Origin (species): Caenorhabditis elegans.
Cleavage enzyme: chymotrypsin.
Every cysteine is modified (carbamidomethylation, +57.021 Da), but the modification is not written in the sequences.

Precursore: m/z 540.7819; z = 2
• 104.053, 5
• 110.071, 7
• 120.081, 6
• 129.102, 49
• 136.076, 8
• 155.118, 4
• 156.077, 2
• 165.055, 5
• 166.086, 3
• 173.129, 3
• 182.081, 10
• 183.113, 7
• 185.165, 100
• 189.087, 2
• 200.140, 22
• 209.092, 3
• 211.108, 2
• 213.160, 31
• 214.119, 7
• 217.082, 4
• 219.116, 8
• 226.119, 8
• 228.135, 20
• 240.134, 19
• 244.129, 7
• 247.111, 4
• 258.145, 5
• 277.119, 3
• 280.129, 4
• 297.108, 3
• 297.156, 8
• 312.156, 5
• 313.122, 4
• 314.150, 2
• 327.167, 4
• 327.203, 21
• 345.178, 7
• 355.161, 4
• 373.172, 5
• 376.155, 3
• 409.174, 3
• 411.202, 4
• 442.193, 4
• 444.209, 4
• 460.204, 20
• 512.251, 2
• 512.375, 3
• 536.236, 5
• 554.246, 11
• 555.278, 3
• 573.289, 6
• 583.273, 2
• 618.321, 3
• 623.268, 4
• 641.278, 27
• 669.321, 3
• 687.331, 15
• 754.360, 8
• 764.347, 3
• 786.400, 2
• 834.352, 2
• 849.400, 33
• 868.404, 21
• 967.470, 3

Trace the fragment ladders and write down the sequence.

Precursor neutral mass is 1079.549 Da (m/z 540.7819, charge state 2+).

Start at 19.018 (water plus a proton) and follow the y series from the C-terminus:
y1 182.081: +163.063 = Y
y2 297.108: +115.027 = D
y4 554.246: +257.138 = a gap that could be E + K, or R + T
y5 641.278: +87.032 = S
y6 754.360: +113.082 = L/I
y7 868.404: +114.044 = N
y8 967.470: +99.066 = V
Last y -> MH+ (whole peptide): 113.09 = L/I

Stepping through the b ions from the N-terminus, beginning from a proton (1.007):
b2 213.160: +212.153 = a gap that could be L/I + V
b3 327.203: +114.043 = N

These singly charged ions give only part of the sequence: LVNLS[257.138]DY. L = Leu or Ile.

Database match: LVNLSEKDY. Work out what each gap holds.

EK weighs 257.138, for the gap of 257.138.
Total: 1079.550 Da calculated, 1079.549 Da from the precursor.

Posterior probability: 0.99
Peak annotations: imm. Y 136.076 | y1 182.081 | a2 185.165 | int(SE-CO) 189.087 | int(NL-CO) 200.140 | b2 213.160 | int(VN) 214.119 | int(SE) 217.082 | int(NL) 228.135 | int(EK-H2O) 240.134 | int(KD) 244.129 | int(EK) 258.145 | y2 297.108 | int(SEK-H2O) 327.167 | b3 327.203 | int(SEK) 345.178 | int(EKD-H2O) 355.161 | int(EKD) 373.172 | int(NLSE) 444.209 | int(SEKD) 460.204 | y4-H2O 536.236 | y4 554.246 | y5-H2O 623.268 | y5 641.278 | y6 754.360 | y7 868.404 | y8 967.470